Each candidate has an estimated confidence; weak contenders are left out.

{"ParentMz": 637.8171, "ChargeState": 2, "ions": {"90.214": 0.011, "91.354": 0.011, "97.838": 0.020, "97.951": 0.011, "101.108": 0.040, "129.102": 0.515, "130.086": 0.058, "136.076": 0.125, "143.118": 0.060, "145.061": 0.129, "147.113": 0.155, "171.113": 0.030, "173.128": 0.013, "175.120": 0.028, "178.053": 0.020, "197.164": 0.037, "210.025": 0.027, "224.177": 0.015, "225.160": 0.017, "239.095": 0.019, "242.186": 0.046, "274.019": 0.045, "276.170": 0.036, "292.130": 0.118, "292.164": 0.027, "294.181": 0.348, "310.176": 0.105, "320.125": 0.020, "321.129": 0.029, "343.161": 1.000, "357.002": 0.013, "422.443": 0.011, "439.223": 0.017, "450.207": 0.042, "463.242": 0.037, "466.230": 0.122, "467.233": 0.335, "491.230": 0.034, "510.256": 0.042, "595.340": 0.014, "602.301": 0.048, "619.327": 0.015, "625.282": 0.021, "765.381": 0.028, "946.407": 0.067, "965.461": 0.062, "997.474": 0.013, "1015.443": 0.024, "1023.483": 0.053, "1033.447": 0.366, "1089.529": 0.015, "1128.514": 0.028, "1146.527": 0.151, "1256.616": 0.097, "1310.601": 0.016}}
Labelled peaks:
147.113: y1 +K
310.176: y2 +Y
439.223: y3 +E
510.256: y4 +A
625.282: y5 +D
946.407: y8 +GTY
1033.447: y9 +S
1146.527: y10 +L
242.186: b2 +KL
765.381: b7
965.461: b9 +AE
1128.514: b10 +Y
129.102: y1-H2O
130.086: y1-NH3
292.164: y2-H2O
1015.443: y9-H2O
224.177: b2-H2O
225.160: b2-NH3
101.108: a1
136.076: Imm-Y
Assignment: KLSGTYDAEYK 99%
Chemical formula: C57H87N13O20; Calculated monoisotopic mass: 1273.6190 Da; Precursor error: +0.5 ppm; Measured neutral mass: 1273.620 Da; Specificity: one end was not made by the enzyme

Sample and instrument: The sample was sourced from Flavobacterium johnsoniae. Digest: trypsin. For these measurements the instrument was Q Exactive Plus. Peaks come from MaxQuant's processed lists, in which most multiply charged fragments are given as 1+.